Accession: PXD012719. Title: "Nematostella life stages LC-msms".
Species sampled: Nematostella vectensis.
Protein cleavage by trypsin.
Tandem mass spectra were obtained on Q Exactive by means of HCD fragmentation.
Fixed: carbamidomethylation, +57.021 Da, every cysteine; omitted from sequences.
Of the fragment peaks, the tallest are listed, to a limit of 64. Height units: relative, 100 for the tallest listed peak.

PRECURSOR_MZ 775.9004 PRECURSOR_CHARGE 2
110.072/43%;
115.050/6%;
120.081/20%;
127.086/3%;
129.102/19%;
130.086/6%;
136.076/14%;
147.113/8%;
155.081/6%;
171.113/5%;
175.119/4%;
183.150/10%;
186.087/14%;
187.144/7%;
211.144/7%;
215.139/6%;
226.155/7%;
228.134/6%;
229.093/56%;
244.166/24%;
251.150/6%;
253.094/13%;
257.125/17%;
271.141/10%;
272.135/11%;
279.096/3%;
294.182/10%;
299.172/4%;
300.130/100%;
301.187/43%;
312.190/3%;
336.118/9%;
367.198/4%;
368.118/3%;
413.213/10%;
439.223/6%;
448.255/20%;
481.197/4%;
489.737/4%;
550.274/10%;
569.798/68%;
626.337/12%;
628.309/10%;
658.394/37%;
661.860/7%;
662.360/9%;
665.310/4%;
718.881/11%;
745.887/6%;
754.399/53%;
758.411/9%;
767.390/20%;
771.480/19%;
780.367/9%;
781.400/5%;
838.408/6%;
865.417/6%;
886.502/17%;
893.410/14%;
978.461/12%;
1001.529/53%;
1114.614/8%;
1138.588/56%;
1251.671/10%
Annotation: 300.130 b3, 569.798 y10++, 229.093 b2, 1138.588 y10, 1001.529 y9, 301.187 y3, 110.072 imm H, 658.394 y6, 244.166 y2, 767.390 prec-NH3++, 448.255 y4, 120.081 imm F, 771.480 y7, 129.102 y1-H2O, 886.502 y8, 186.087 NA internal, 893.410 b8, 253.094 HD internal, 626.337 y11++, 272.135 a3, 718.881 y13++, 413.213 b4, 183.150 LP-CO internal, 1251.671 y11, 550.274 b5, 662.360 y12++ isotope, 147.113 y1, 211.144 LP internal, 226.155 y2-H2O, 661.860 y12++, 130.086 y1-NH3, 251.150 LH internal, 155.081 GP internal, 865.417 a8, 115.050 b1, 299.172 NAL internal, 368.118 HDD internal, 127.086 GP-CO internal
Top hit: [+43.0058]-ANALHDDLPLFGPK - probable, 90%
Modifications: carbamylation on the N-terminus | Chemical formula: C70H107N19O21 | Mass error: -1.7 ppm | Explained intensity: 77% | Bond coverage: 12 of 13 | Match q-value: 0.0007 | Observed mass: 1549.786 Da | Residues whose order the peaks leave open: P9-L10